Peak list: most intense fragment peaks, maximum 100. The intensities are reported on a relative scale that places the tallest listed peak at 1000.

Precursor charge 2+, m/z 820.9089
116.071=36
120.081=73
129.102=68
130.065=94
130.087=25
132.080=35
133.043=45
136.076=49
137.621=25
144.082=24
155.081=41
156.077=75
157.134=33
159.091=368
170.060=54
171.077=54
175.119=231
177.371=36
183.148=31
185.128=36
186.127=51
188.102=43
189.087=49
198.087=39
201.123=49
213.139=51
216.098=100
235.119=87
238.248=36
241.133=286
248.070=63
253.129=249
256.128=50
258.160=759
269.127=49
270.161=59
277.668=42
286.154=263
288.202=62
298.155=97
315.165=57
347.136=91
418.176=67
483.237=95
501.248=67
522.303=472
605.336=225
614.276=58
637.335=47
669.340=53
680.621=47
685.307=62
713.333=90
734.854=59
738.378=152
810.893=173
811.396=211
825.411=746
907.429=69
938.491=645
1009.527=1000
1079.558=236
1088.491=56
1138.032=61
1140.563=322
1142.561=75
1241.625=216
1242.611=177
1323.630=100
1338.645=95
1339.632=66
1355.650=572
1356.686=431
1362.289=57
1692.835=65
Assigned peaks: 175.119 is y1 +R | 288.202 is y2 +L | 522.303 is y4 +YA | 637.335 is y5 +D | 738.378 is y6 +T | 825.411 is y7 +S | 938.491 is y8 +L | 1009.527 is y9 +A | 1140.563 is y10 +M | 1241.625 is y11 +T | 1355.650 is y12 +N | 286.154 is b2 +WV | 501.248 is b4 +NT | 1338.645 is y12-NH3 | 669.340 is y12-H2O++ | 483.237 is b4-H2O | 614.276 is b5-H2O | 685.307 is b6-H2O | 258.160 is a2 | 157.134 is internal AL-CO | 171.077 is internal ST-H2O | 185.128 is internal AL | 188.102 is internal NT-CO | 189.087 is internal ST | 198.087 is internal NT-H2O | 201.123 is internal LS | 216.098 is internal NT | 315.165 is internal VNT | 347.136 is internal NTM | 418.176 is internal NTMA | 136.076 is imm(Y) | 159.091 is imm(W)
Sequences that fit:
1. WVNTMALSTDYALR	0.99
Calculated mass: 1639.8028 Da
Mass error: +0.3 ppm
Explained intensity: 64%
Protein: Notchless protein homolog 1 (NLE1, Q9NVX2)
Residues: 289-302
Measured neutral mass: 1639.803 Da

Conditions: Source species: Homo sapiens. Experimental condition: strain: K562; treatment: none (nuclear proteome); extract: nuclear extract, FASP digest; method: label-free, SAX fractionation; fraction: SAX pH 5. MS2 fragmentation method: HCD.